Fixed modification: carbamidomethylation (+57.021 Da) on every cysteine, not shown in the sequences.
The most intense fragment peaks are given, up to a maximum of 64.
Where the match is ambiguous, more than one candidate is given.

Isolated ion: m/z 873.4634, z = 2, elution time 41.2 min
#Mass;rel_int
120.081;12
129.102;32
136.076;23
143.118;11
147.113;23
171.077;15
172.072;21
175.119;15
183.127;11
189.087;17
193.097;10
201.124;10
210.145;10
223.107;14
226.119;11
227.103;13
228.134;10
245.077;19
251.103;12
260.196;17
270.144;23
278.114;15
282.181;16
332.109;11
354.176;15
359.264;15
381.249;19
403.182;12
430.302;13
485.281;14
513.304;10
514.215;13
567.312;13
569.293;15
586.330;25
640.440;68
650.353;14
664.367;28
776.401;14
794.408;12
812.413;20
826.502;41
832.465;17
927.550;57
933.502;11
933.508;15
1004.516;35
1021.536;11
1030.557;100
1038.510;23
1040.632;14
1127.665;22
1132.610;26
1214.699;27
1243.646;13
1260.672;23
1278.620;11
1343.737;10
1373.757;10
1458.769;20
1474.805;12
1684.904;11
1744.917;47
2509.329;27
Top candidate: STVDESSLTGEPLAVLK
Certainty: 99%
Lower-ranked matches: n/a
Modifications: none
Elemental formula: C75H128N18O29
Calculated mass: 1744.9095 Da
Error: +1.6 ppm
Share of listed intensity explained: 38%
Cleavages seen: 13 of 16
From protein: HMA domain-containing protein (LOC112275106, A0A2K1IN20)
Position in protein: 476-492
Peak labels: y(6) at 640.440 | y(9) at 927.550 | y(8) at 826.502 | y(1)-H2O at 129.102 | y(12) at 1214.699 | b(3)-H2O at 270.144 | y(1) at 147.113 | y(11) at 1127.665 | y(14) at 1458.769 | int PLAV at 381.249 | y(2) at 260.196 | b(2) at 189.087 | int PLA at 282.181 | y(3) at 359.264 | b(2)-H2O at 171.077 | y(10) at 1040.632 | b(5)-H2O at 514.215 | y(4) at 430.302 | b(4) at 403.182 | int DES at 332.109 | y(13) at 1343.737

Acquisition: Recorded for this sample: organism: Physcomitrella patens. enzyme=trypsin. Measurements were performed with Q Exactive as the instrument.